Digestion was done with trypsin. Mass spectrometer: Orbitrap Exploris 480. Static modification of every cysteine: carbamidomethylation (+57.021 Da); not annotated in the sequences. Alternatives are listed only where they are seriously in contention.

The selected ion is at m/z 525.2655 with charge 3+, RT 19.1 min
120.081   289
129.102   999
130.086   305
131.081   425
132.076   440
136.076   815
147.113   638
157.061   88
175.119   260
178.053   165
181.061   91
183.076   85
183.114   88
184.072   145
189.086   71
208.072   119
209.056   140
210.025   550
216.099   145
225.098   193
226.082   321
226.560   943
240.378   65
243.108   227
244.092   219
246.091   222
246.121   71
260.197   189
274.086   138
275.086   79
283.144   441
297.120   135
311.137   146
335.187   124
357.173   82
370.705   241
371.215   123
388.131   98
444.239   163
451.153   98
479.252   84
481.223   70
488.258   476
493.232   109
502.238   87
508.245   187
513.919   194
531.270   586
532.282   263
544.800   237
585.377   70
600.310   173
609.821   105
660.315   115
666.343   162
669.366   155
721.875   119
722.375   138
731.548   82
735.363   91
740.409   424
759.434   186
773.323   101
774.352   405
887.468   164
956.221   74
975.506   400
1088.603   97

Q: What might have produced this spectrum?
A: NQNELSEENKQLK (confidence 99%)

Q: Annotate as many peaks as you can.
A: 129.102 = y1-H2O, 130.086 = y1-NH3, 147.113 = y1, 225.098 = b2-H2O, 226.082 = b2-NH3, 243.108 = b2, 260.197 = y2, 371.215 = y6-H2O++, 479.252 = y8-H2O++, 488.258 = y8++, 544.800 = y9++, 666.343 = y11++, 759.434 = y6, 975.506 = y8, 1088.603 = y9

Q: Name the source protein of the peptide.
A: Protein GrpE (grpE, H9UEI3), residues 37 to 49.